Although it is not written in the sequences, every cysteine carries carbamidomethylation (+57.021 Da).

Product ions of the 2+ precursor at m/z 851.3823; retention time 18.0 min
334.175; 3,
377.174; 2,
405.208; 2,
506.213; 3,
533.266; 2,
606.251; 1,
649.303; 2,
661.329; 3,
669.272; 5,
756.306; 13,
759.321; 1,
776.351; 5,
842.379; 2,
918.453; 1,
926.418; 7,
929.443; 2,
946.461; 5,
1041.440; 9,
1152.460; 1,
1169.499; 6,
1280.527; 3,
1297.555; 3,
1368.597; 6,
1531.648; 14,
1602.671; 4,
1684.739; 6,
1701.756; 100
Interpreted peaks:
b_3 334.18
y_3 377.17
b_4 405.21
y_4 506.21
b_5 533.27
b_6 661.33
y_5 669.27
y_6 756.31
b_7-NH3 759.32
b_7 776.35
parent-H2O²⁺ 842.38
y_8 926.42
b_9-NH3 929.44
b_9 946.46
y_9 1041.44
y_10-NH3 1152.46
y_10 1169.50
y_11-NH3 1280.53
y_11 1297.56
y_12 1368.60
y_13 1531.65
y_14 1602.67
parent 1701.76
Sequence: VAYAQQDGISYESDR
Estimated probability: 99%
Elemental formula: C72H108N20O28 | Matched intensity: 95% | Backbone bonds with an ion: 11 of 14 | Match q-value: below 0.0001 | From protein: Dipeptidyl-peptidase V (PDIGIT_LOCUS10922, A0A9W4XXH6) | Neutral mass: 1700.750 Da | Order not shown by the fragments: G8-I9, S13-R15

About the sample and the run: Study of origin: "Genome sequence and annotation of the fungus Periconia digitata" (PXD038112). The specimen is from Periconia digitata. Experimental condition: strain: Y3 (CNCM I-4278); material: mycelium. Enzyme used for proteolysis: trypsin. Spectra were acquired on timsTOF Pro.